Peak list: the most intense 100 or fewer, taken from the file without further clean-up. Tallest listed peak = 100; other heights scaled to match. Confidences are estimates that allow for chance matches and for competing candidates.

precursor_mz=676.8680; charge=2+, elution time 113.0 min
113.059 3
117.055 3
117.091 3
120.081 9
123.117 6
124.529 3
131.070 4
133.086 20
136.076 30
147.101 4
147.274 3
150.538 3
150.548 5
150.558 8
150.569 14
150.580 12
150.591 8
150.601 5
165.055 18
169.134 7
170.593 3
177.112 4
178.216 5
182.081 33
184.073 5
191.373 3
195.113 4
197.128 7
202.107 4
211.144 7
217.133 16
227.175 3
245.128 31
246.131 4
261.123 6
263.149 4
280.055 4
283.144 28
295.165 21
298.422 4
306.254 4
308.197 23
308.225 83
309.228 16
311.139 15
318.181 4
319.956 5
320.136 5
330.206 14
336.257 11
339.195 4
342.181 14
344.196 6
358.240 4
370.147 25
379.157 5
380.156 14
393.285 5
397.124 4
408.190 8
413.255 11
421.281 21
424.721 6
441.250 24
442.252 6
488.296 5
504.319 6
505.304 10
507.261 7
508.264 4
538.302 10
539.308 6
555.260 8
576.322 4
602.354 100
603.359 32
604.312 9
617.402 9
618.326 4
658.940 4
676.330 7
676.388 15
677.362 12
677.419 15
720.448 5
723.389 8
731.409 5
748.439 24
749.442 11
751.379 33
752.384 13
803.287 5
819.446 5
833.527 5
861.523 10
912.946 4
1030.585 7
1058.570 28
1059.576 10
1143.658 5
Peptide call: FYPFPVPPLLY (firm, 99%)
Modified residues: none
Elemental formula: C73H97N11O14
Cleavages seen: 7 of 10
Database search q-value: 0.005
Organism: Homo sapiens
Neutral mass: 1351.721 Da
Order not fixed by the main ion series: F1-Y2, P5-V6, P8-L9
Fragment matches: {"182.081": "y1", "295.165": "y2", "505.304": "y4", "602.354": "y5", "311.139": "b2", "408.190": "b3", "555.260": "b4", "751.379": "b6", "1058.570": "b9", "283.144": "a2", "723.389": "a6", "308.197": "int. PPL", "342.181": "int. PFP", "344.196": "int. FPV", "421.281": "int. PPLL", "441.250": "int. PFPV", "504.319": "int. PVPPL", "538.302": "int. PFPVP", "617.402": "int. PVPPLL", "120.081": "imm. F", "136.076": "imm. Y", "442.252": "int. PFPV 13C", "539.308": "int. PFPVP 13C", "603.359": "y5 13C", "752.384": "b6 13C", "1059.576": "b9 13C"}

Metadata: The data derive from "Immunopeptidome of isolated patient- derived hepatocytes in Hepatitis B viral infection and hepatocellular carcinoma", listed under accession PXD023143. The sample originates from Homo sapiens. Sample conditions: extract: HLA-I bound peptides (immunoprecipitation). Keep in mind that nobody digested this sample with a protease before measuring it. The fragmentation method was HCD, and the measurements were made on Orbitrap Fusion Lumos.